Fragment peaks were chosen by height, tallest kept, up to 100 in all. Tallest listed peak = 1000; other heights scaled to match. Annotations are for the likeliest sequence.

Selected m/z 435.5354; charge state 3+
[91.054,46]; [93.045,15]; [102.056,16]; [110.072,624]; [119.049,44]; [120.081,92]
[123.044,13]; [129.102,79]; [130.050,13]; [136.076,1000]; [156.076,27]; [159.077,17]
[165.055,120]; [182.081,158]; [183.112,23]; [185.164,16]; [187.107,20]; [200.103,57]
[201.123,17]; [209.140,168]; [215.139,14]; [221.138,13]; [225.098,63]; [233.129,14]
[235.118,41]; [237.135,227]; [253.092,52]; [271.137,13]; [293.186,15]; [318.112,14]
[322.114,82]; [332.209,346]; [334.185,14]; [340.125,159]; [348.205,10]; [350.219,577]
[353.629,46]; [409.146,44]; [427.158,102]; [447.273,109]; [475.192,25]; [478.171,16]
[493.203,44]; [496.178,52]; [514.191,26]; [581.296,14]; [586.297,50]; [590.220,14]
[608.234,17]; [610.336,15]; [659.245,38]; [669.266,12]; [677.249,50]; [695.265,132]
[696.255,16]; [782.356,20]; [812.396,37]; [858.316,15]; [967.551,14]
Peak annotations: imm(H) 110.072, imm(Y) 136.076, y1+ 182.081, a2+ 209.140, int(HS) 225.098, b2+ 237.135, int(DH) 253.092, int(SDH-H2O) 322.114, b3-H2O+ 332.209, int(SDH) 340.125, b3+ 350.219, int(SDHS) 427.158, b4+ 447.273, y4-H2O+ 475.192, y4+ 493.203, y5-H2O+ 590.220, y5+ 608.234, b5+ 610.336, y6-H2O+ 677.249, y6+ 695.265, b7+ 812.396
Ranking:
* HVIPYSDHSSY	0.99
Chemical formula: C59H81N15O19 | Calculated mass: 1303.5833 Da | Precursor error: +0.8 ppm | Backbone bonds with an ion: 7 of 10 | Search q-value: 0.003 | Protein: 5' exonuclease Apollo (DCLRE1B, Q9H816) | Residues: 269-279 | Precursor neutral mass: 1303.584 Da | Order taken from the database: H1-V2, H8-S10

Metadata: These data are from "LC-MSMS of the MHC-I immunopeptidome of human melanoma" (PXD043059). Taxon: Homo sapiens. Recorded for this sample: extract: MHC class I immunoprecipitated peptides. The workflow contained no protease digestion step. Instrument of acquisition: orbitrap.